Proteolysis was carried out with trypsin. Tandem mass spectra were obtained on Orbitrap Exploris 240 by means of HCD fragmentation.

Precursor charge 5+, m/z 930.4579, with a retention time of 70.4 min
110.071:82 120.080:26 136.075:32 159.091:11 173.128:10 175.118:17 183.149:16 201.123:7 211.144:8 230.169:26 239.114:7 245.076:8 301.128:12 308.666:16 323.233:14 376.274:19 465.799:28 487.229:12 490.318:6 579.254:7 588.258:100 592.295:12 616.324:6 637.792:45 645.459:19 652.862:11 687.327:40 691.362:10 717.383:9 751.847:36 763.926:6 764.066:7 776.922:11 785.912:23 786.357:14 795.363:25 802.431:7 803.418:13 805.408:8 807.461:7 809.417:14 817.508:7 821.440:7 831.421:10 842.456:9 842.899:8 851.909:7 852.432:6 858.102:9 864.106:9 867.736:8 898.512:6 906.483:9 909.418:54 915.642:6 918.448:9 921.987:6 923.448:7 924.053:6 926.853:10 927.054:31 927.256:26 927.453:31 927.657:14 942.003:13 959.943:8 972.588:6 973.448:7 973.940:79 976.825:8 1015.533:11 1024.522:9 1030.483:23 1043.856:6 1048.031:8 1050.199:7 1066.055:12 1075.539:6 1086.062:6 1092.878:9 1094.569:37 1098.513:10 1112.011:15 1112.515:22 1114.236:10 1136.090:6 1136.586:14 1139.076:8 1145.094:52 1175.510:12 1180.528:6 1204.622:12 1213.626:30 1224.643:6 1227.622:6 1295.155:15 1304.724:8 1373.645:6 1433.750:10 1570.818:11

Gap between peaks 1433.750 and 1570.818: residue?
Gap of 137.068 observed, consistent with residue mass 137.059 for histidine (H).

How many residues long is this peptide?
Peptide length = 36 residues.

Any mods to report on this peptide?
Yes: a TMT 6/10/11-plex tag on the N-terminus and a TMT 6/10/11-plex tag on K34.

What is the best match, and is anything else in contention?
[TMT6plex]-RDDNNESDVVESLDEIYHTGTFAQIHEMQDLGDK[TMT6plex]LR
Estimated probability: 99%

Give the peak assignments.
- imm. H, 110.071
- imm. F, 120.080
- imm. Y, 136.075
- SL-CO internal, 173.128
- y1, 175.118
- SL internal, 201.123
- cleaved tag, 230.169
- HT internal, 239.114
- DE internal, 245.076
- YH internal, 301.128
- b3++, 308.666
- y3++, 323.233
- y6++, 465.799
- b6++, 487.229
- b8-H2O++, 579.254
- b8++, 588.258
- b3, 616.324
- b9++, 637.792
- y3, 645.459
- y9++, 652.862
- b10++, 687.327
- y10++, 717.383
- b11++, 751.847
- y11++, 785.912
- b12-H2O++, 786.357
- b12++, 795.363
- y19+++, 809.417
- y5, 817.508
- y12++, 842.456
- b13-H2O++, 842.899
- b13++, 851.909
- y13++, 906.483
- b14++, 909.418
- parent-H2O^5, 926.853
- parent-NH3^5, 927.054
- parent-NH3^5 isotope, 927.256
- parent-NH3^5 2nd isotope, 927.453
- parent-NH3^5 3rd isotope, 927.657
- y14++, 942.003
- b6, 973.448
- b15++, 973.940
- y15++, 1015.533
- b16++, 1030.483
- y16++, 1066.055
- y17-NH3++, 1086.062
- y17++, 1094.569
- b17++, 1112.011
- b17++ isotope, 1112.515
- y18-H2O++, 1136.090
- y18-NH3++, 1136.586
- y18++, 1145.094
- b8, 1175.510
- y19-H2O++, 1204.622
- y19++, 1213.626
- y20++, 1295.155
- y9, 1304.724
- b10, 1373.645
- y10, 1433.750
- y11, 1570.818

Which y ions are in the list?
y1, y3, y5, y6, y9, y10, y11, y12, y13, y14, y15, y16, y17, y18, y19 and y20.

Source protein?
Lon protease homolog, mitochondrial (Lonp1, Q8CGK3), residues 158 to 193.

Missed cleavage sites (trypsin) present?
The missed-cleavage count is 2, with no cut after R1 and K34.